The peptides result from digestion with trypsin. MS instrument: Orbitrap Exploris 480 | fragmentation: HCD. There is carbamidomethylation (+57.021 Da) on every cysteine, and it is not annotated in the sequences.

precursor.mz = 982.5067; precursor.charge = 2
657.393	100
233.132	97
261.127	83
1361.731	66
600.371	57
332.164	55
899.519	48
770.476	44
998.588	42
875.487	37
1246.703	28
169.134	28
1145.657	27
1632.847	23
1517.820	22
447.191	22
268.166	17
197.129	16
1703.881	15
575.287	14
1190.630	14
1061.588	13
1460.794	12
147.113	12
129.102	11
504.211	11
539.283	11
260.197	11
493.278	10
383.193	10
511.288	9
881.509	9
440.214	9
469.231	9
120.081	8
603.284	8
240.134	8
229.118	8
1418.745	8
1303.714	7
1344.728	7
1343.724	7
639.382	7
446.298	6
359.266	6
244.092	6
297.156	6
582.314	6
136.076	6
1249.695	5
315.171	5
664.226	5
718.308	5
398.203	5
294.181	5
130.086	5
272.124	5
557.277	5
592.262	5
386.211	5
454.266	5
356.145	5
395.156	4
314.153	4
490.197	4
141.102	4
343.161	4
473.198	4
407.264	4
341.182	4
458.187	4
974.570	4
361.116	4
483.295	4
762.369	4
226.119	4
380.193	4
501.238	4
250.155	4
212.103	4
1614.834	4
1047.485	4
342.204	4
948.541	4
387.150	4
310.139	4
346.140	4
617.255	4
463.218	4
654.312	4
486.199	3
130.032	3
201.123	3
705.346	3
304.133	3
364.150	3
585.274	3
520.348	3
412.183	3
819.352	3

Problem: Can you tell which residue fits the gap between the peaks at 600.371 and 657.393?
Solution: The gap comes to 57.022. The residue that fits is glycine (G), residue mass 57.021.

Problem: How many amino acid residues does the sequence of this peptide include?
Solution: 19 residues in total.

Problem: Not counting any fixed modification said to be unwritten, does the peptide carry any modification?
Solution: The answer is yes: oxidation on M1.

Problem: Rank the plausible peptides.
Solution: M(ox)LADGVDTFVELGPGSVLK - 99%

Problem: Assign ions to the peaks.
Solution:
* 120.08 = Imm-F
* 129.10 = y1-H2O
* 130.09 = y1-NH3
* 147.11 = y1
* 197.13 = b2-CH4SO
* 201.12 = VE-CO internal
* 212.10 = GPG internal
* 229.12 = VE internal
* 233.13 = a2
* 244.09 = ADG internal
* 260.20 = y2
* 261.13 = b2
* 268.17 = b3-CH4SO
* 272.12 = DGV internal
* 314.15 = b3-H2O
* 332.16 = b3
* 341.18 = PGSV internal
* 342.20 = VEL internal
* 343.16 = ADGV internal
* 346.14 = DTF-H2O internal
* 359.27 = y3
* 364.15 = DTF internal
* 383.19 = b4-CH4SO
* 387.15 = DGVD internal
* 440.21 = b5-CH4SO
* 446.30 = y4
* 447.19 = b4
* 454.27 = PGSVL internal
* 463.22 = VDTF internal
* 486.20 = b5-H2O
* 504.21 = b5
* 539.28 = b6-CH4SO
* 575.29 = a6
* 585.27 = b6-H2O
* 600.37 = y6
* 603.28 = b6
* 639.38 = y7-H2O
* 654.31 = b7-CH4SO
* 657.39 = y7
* 718.31 = b7
* 770.48 = y8
* 819.35 = b8
* 881.51 = y9-H2O
* 899.52 = y9
* 998.59 = y10
* 1047.49 = b10-H2O
* 1145.66 = y11
* 1246.70 = y12
* 1343.72 = y13-H2O
* 1344.73 = y13-H2O M+1
* 1361.73 = y13
* 1460.79 = y14
* 1517.82 = y15
* 1614.83 = y16-H2O
* 1632.85 = y16
* 1703.88 = y17

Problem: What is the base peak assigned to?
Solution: The signal at m/z 657.393 corresponds to y7, namely the last 7 residues (GPGSVLK), charge 1+.

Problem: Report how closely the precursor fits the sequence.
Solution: Taking 982.5059 as the calculated m/z, the error equals +0.8 ppm.